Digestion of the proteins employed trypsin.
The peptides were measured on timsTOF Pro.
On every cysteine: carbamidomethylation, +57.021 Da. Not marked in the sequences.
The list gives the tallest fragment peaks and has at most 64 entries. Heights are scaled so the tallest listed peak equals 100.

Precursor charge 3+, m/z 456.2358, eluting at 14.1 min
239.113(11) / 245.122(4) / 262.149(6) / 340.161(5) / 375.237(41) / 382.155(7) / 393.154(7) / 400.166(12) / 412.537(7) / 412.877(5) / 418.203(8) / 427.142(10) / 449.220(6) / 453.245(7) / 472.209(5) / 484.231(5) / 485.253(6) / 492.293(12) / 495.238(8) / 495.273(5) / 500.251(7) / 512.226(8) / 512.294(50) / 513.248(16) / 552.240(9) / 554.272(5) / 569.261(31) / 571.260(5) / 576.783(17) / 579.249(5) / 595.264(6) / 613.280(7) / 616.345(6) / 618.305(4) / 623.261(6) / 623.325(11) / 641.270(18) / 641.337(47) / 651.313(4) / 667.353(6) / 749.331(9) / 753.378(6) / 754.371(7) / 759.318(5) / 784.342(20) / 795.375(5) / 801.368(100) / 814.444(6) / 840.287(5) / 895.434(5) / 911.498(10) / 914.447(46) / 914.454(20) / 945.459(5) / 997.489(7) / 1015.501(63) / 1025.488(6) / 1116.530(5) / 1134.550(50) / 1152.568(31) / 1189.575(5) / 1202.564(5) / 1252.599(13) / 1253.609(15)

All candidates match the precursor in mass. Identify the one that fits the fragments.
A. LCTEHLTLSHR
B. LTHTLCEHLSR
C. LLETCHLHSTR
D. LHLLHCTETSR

Pick B, LTHTLCEHLSR. Matched ions (b and y): 3 for A, 11 for B, 2 for C and 3 for D.

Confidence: high
Labelled peaks: 262.15 [y2], 375.24 [y3], 512.29 [y4], 641.34 [y5], 801.37 [y6], 914.45 [y7], 1015.50 [y8], 1152.57 [y9], 576.78 [y9 2+], 1253.61 [y10], 453.25 [b4], 245.12 [y2-NH3], 495.27 [y4-NH3], 623.33 [y5-H2O], 784.34 [y6-NH3], 449.22 [y7-NH3 2+], 997.49 [y8-H2O], 1134.55 [y9-H2O], 618.31 [y10-H2O 2+], 239.11 [int(TH)], 340.16 [int(THT)], 427.14 [int(CEH)], 512.23 [int(HTLC)]